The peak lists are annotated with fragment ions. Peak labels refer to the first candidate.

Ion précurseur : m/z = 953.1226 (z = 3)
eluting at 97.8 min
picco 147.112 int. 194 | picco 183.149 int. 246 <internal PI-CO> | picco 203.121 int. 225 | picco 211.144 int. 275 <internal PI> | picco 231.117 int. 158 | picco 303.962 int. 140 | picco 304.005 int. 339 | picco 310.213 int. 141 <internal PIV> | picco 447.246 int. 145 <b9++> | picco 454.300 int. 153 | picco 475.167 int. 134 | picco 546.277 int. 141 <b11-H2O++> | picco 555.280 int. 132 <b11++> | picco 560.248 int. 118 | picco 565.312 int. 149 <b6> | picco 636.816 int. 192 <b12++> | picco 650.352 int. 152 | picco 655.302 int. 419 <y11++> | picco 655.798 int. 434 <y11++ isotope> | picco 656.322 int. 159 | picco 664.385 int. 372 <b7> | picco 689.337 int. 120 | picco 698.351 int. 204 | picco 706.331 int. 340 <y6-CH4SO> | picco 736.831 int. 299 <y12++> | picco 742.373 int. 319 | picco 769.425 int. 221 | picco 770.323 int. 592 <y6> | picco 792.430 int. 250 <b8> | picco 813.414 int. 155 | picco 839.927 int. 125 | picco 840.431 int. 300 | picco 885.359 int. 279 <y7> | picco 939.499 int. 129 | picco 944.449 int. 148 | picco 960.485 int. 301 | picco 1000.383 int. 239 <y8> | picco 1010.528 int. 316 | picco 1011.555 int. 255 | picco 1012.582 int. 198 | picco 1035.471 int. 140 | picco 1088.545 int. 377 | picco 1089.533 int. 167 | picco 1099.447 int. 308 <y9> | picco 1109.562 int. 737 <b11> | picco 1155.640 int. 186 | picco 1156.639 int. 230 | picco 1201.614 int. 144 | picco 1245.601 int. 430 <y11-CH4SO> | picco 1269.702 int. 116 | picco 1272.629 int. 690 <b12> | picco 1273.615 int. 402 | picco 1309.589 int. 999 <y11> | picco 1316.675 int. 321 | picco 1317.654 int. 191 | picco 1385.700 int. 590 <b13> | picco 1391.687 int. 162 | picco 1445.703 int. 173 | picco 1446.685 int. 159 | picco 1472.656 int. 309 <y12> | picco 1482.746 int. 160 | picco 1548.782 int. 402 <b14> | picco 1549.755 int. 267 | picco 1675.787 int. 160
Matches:
* HGGLSLVQTTDYIYPIVDDPYMM[Oxidation]GR (confidence 0.50)
* HGGLSLVQTTDYIYPIVDDPYM[Oxidation]MGR (confidence 0.45)
Same sequence; the site is what is uncertain.

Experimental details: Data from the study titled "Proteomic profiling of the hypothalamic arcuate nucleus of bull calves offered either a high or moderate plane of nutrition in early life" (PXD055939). The biological material was derived from Bos taurus. Tissue homogenised with beads, protein extracted and digested with the PreOmics iST kit; peptides in 3% acetonitrile/0.1% formic acid analysed by label-free nanoLC-MS/MS on an M-Class UPLC coupled to a Q Exactive HF-X; MaxQuant/Andromeda search. Sample conditions: material: hypothalamic arcuate nucleus. The digesting enzyme was trypsin. Fragmented by HCD.